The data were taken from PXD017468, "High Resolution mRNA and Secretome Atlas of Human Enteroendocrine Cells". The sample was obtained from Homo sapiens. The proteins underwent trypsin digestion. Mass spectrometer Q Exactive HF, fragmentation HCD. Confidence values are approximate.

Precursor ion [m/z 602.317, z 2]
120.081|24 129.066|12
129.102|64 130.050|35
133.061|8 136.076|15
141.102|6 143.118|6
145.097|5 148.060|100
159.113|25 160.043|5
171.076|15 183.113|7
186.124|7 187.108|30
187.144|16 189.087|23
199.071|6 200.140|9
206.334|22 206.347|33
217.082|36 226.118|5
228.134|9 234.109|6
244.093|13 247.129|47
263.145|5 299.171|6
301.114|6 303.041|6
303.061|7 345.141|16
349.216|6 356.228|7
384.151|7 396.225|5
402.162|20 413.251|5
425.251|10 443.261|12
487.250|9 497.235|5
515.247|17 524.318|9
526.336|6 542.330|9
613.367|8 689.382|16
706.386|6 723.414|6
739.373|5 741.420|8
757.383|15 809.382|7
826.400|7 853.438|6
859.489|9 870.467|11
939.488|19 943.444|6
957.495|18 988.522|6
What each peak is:
  148.060 y1
  247.129 y2
  689.382 y6
  859.489 y8
  217.082 b2
  345.141 b3
  402.162 b4
  515.247 b5
  757.383 b7
  870.467 b8
  957.495 b9
  130.050 y1-H2O
  199.071 b2-H2O
  384.151 b4-H2O
  497.235 b5-H2O
  739.373 b7-H2O
  853.438 b8-NH3
  939.488 b9-H2O
  189.087 a2
  487.250 a5
  159.113 int SV-CO
  187.108 int SV
  200.140 int NL-CO
  228.134 int NL
  244.093 int DQ
  299.171 int QGI
  301.114 int DQG
  356.228 int IKN
  413.251 int GIKN
  443.261 int KNLS
Proposed sequence: TDQGIKNLSVE, 0.99
Elemental formula: C50H86N14O20
Backbone bonds with an ion: 8 of 10
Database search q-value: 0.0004